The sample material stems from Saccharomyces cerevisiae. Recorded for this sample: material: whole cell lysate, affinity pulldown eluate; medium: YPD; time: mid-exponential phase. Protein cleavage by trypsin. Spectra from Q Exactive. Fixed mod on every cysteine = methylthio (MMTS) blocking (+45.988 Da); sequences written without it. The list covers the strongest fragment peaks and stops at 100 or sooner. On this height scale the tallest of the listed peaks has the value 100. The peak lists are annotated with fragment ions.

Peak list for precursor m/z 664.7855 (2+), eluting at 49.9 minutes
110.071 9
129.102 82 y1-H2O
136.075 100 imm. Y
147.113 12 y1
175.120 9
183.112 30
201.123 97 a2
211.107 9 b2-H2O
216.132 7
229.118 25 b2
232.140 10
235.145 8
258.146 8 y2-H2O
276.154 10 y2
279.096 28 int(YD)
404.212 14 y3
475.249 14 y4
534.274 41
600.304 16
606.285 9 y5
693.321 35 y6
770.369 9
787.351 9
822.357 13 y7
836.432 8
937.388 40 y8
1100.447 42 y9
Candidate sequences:
  EVYDESMAQEK, secure, 99%
Mods: none
Formula: C55H85N13O23S
Mass error: -2.8 ppm
Intensity explained: 78%
Backbone bonds with an ion: 9 of 10
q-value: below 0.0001
Source protein: Protein SNQ2 (SNQ2, P32568)
Species: Saccharomyces cerevisiae
Neutral mass: 1327.556 Da
Residues the ladder does not order: E1-V2